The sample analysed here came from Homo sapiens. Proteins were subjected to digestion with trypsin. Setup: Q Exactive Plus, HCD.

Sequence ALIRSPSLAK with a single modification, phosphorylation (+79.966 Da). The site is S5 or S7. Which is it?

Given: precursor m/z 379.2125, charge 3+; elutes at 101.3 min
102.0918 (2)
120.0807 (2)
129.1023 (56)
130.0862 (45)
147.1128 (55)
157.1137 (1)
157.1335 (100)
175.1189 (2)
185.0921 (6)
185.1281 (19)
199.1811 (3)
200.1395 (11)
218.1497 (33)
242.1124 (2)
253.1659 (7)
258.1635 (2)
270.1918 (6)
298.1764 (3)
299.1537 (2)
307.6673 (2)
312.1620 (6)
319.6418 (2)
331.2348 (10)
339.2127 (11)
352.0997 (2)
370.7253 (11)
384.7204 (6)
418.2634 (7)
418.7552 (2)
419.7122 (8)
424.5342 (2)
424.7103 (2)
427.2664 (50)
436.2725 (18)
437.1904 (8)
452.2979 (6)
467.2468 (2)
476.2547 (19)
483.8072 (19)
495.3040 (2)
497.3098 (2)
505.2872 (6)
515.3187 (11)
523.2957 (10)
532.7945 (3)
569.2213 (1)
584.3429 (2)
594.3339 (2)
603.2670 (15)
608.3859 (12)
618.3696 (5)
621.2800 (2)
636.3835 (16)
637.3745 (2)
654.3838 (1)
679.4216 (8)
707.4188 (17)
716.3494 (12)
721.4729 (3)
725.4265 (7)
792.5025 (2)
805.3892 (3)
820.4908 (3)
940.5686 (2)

It is S5, and not S7, that fits y5++ at 258.1635, y4 at 418.2634 and y5 at 515.3187. S5 carries the modification: ALIRS[Phospho]PSLAK.

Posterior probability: 99%
Ions assigned:
129.1023 y1-H2O
130.0862 y1-NH3
147.1128 y1
157.1335 a2
185.0921 int. PS
185.1281 b2
200.1395 y2-H2O
218.1497 y2
258.1635 y5++
270.1918 int. IR
298.1764 int. PSL
331.2348 y3
370.7253 y7-H3PO4++
418.2634 y4
419.7122 y7++
427.2664 y8-H3PO4++
437.1904 int. IRS[Phospho]
467.2468 y8-H2O++
476.2547 y8++
483.8072 y9-H3PO4++
497.3098 y5-H2O
515.3187 y5
532.7945 y9++
584.3429 y6-H3PO4
707.4188 b7-H3PO4
805.3892 b7